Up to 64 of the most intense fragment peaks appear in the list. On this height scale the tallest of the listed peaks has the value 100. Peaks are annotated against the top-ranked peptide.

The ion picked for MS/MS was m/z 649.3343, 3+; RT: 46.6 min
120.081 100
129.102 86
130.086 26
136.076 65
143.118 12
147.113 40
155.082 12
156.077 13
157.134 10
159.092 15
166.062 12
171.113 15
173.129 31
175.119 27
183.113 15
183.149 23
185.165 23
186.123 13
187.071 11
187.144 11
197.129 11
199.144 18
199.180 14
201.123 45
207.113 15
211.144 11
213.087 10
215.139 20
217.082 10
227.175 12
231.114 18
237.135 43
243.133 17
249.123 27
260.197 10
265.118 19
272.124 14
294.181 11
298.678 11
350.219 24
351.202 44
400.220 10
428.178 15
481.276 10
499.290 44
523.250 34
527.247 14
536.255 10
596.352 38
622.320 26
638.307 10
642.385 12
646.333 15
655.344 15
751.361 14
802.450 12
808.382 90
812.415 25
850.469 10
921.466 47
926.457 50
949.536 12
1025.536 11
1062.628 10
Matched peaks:
| m/z | ion |
|---|---|
| 147.113 | y1 |
| 294.181 | y2 |
| 351.202 | y3 |
| 523.250 | y5 |
| 622.320 | y6 |
| 751.361 | y7 |
| 808.382 | y8 |
| 921.466 | y9 |
| 272.124 | b3 |
| 400.220 | b4 |
| 499.290 | b5 |
| 298.678 | b6^2+ |
| 812.415 | b8 |
| 926.457 | b9 |
| 1025.536 | b10 |
| 129.102 | y1-H2O |
| 130.086 | y1-NH3 |
| 481.276 | b5-H2O |
| 143.118 | LG-CO internal |
| 171.113 | LG internal |
| 187.071 | GE internal |
| 197.129 | VP internal |
| 217.082 | SE internal |
| 428.178 | PSEN internal |
| 527.247 | PSENV internal |
| 120.081 | Imm-F |
Call: DGVKVPSENVLGEVGDGFK
Certainty: 99%
Other possibilities: none
Modified residues: none
Elemental formula: C85H136N22O30
Intensity explained: 52%
Cleavages seen: 14 of 18
Source protein: Very long-chain specific acyl-CoA dehydrogenase, mitochondrial (Acadvl, P50544)
Protein's organism: Mus musculus
Specificity: one end was not made by the enzyme
Order not fixed by the main ion series: D1-V3, S7-E8, G15-D16

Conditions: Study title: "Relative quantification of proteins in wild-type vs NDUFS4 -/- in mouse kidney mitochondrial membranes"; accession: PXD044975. Sample: Mus musculus. Sample conditions: material: kidney mitochondrial membranes; genotype: Ndufs4 knockout (-/-); health: Leigh syndrome model; time: age 4-5 weeks. enzyme=trypsin. Spectra from Q Exactive HF, fragmentation method HCD.